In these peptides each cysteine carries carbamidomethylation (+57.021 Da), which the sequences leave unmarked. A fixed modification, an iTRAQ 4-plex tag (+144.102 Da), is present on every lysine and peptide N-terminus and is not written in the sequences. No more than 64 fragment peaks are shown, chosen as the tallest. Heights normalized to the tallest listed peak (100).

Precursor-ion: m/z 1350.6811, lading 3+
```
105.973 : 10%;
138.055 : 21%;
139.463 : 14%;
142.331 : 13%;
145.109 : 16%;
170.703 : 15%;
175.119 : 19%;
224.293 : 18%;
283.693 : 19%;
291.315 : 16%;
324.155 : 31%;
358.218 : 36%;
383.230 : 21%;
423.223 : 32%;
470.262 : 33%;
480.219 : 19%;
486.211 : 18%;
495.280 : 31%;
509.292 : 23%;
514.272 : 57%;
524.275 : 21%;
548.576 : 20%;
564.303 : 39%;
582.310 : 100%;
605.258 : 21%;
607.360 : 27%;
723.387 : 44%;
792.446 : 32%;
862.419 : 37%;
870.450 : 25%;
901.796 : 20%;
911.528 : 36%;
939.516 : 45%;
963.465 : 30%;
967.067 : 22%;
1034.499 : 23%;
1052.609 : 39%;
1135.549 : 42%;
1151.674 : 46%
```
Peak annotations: 582.31: b4; 514.27: y4; 1151.67: b9; 939.52: b7; 1135.55: y10; 564.30: b4-H2O; 1052.61: b8; 862.42: y7; 358.22: b2; 911.53: a7; 470.26: b7 2+; 792.45: b6; 423.22: PPEV internal; 324.16: PPE internal; 495.28: b3; 963.47: y8; 1034.50: y9; 524.28: PPEVT internal; 175.12: y1; 145.11: whole tag
Putative peptide: NVHSPLFLVFPPEVTTQEYQTTELTATAYNPQNR
Chance of being right: 90%
PTMs: only the fixed ones
Molecular formula: C180[13C]3H277N46[15N]O57
Precursor error: -1.9 ppm
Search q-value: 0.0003
Neutral mass: 4049.021 Da

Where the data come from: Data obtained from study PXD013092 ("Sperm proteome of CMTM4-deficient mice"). The sample was obtained from Mus musculus. Digest: trypsin. The mass spectrometer used for acquisition was Q Exactive.